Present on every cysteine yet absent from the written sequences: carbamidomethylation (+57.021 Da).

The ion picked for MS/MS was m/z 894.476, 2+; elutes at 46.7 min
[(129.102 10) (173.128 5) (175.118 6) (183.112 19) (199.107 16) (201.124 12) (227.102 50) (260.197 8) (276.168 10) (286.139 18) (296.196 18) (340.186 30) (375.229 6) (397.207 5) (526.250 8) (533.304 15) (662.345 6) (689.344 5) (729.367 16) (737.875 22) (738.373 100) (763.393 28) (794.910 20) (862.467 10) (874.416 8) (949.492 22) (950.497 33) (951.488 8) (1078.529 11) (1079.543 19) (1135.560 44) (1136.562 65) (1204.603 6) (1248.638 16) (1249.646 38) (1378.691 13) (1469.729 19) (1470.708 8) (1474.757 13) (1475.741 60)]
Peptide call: VTLPELGESVTEGTVTR (99%)
Mods: none
Elemental formula: C76H130N20O29
Calculated monoisotopic mass: 1786.9313 Da
Share of listed intensity explained: 40%
Cleavages seen: 14 of 16
Cleavage: one end was not made by the enzyme
Assignments:
173.13 a2
175.12 y1
183.11 b2-H2O
201.12 b2
276.17 y2
296.20 b3-H2O
340.19 int(LPE)
375.23 y3
397.21 int(PELG)
526.25 int(PELGE)
533.30 y5
662.35 y6
689.34 y13++
729.37 y14-NH3++
737.88 y14++
763.39 y7
862.47 y8
949.49 y9
1078.53 y10
1135.56 y11
1248.64 y12
1474.76 y14

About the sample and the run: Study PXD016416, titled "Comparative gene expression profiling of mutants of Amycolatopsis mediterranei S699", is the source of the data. Derived from Amycolatopsis mediterranei S699. Proteome profiling compares wild type Amycolatopsis mediterranei S699 with the mutant DCO#34, which produces 24-desmethylrifamycin B, at 42 h and 96 h of growth to study how rifamycin and its analog are made. A strain that does not produce the analog serves as negative control. The sample: material: cells. The protease used was trypsin. The instrument in this experiment was Q Exactive.